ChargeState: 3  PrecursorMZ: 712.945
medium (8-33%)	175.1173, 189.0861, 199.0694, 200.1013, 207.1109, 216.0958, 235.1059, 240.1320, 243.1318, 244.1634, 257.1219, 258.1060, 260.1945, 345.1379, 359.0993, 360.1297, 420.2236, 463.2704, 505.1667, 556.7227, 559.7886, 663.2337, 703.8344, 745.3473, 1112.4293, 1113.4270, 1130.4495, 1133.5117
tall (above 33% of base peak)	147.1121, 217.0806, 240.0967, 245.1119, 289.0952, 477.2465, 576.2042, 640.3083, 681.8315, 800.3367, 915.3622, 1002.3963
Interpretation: DTC(+57.02)QASSEQQSDC(+57.02)YGC(+57.02)LK [firm, 99%]
Elemental formula: C82H129N25O36S3
Calculated monoisotopic mass: 2135.8194 Da
Backbone bonds with an ion: 13 of 17
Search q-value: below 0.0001
Source protein: Barrier-to-autointegration factor (LOC115593977, A0A671TMH3)
Precursor neutral mass: 2135.813 Da
Assignments: 1002.3963 [y8] | 915.3622 [y7] | 800.3367 [y6] | 477.2465 [y4] | 217.0806 [b2] | 147.1121 [y1] | 289.0952 [int. C(+57.02)Q] | 240.0967 [int. EQ-H2O] | 576.2042 [b5] | 640.3083 [y5] | 189.0861 [a2] | 359.0993 [b3-H2O] | 1113.4270 [y9-NH3] | 420.2236 [y3] | 1130.4495 [y9] | 216.0958 [int. QS] | 260.1945 [y2] | 556.7227 [y9-H2O++] | 360.1297 [int. C(+57.02)QA] | 258.1060 [int. EQ] | 199.0694 [b2-H2O] | 257.1219 [int. QQ] | 1112.4293 [y9-H2O] | 200.1013 [int. QA] | 505.1667 [b4] | 663.2337 [b6] | 345.1379 [int. SEQ]

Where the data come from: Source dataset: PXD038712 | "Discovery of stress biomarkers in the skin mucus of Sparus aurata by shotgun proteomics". Sample species: Sparus aurata. Conditions of this sample: material: skin mucus; treatment: hypoxia. The peptides come from proteins digested with trypsin. Analysis was carried out on Q Exactive.